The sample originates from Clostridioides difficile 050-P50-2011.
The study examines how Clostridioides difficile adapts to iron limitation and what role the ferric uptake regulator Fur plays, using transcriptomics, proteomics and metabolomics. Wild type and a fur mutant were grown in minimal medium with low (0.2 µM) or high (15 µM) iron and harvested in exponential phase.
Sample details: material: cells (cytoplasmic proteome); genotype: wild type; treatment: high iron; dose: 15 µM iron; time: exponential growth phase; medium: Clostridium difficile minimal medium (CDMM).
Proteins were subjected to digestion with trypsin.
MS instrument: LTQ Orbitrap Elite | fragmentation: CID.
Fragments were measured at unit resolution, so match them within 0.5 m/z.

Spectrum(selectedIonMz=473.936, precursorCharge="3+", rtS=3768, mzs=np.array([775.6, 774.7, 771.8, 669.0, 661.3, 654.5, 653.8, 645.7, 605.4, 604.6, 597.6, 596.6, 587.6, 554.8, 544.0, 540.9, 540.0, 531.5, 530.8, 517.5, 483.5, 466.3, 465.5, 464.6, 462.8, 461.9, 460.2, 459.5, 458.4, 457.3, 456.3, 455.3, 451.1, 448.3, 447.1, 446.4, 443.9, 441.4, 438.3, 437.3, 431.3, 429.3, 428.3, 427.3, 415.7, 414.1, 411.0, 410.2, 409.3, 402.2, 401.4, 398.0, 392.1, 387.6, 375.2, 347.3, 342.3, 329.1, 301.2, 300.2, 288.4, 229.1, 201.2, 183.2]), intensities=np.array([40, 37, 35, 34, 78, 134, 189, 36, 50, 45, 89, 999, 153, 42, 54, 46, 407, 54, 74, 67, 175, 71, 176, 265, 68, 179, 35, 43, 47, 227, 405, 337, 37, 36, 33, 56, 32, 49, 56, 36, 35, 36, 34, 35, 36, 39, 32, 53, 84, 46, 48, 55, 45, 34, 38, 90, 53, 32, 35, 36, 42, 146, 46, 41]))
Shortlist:
  LDILGHDGPTIIR [very strong]
Modified residues: none | Formula: C63H106N18O19 | Monoisotopic mass: 1418.7882 Da | Explained intensity: 40% | Backbone bonds with an ion: 5 of 12 | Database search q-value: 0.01 | Measured neutral mass: 1418.786 Da
Explained peaks:
* 229.1 = b2
* 342.3 = b3
* 401.4 = y3
* 455.3 = b4
* 483.5 = y9²⁺
* 540.0 = y10²⁺
* 587.6 = y11-H2O²⁺
* 596.6 = y11²⁺
* 653.8 = y12²⁺